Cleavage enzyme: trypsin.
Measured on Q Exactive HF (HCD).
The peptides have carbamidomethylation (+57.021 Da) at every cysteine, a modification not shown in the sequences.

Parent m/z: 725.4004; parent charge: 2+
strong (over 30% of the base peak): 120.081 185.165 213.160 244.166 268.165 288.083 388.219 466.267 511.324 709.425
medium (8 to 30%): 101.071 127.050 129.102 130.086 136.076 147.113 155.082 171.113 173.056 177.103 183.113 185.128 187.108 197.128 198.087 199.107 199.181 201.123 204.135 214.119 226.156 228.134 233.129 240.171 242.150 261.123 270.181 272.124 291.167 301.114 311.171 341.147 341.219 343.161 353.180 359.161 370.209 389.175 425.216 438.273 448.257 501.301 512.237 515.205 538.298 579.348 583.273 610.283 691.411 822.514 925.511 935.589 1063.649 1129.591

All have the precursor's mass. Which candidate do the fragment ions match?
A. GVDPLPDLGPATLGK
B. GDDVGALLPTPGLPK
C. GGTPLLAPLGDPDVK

Choice B, GDDVGALLPTPGLPK.

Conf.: 0.99
Assigned peaks: 129.102 is y1-H2O; 130.086 is y1-NH3; 147.113 is y1; 173.056 is b2; 226.156 is y2-H2O; 228.134 is VGA internal; 242.150 is GAL internal; 244.166 is y2; 268.165 is PGL internal; 272.124 is DVG internal; 288.083 is b3; 341.219 is VGAL internal; 343.161 is DVGA internal; 353.180 is PTPG internal; 466.267 is PTPGL internal; 511.324 is y5; 515.205 is b6; 610.283 is b7-H2O; 691.411 is y7-H2O; 709.425 is y7; 822.514 is y8; 935.589 is y9; 1063.649 is y11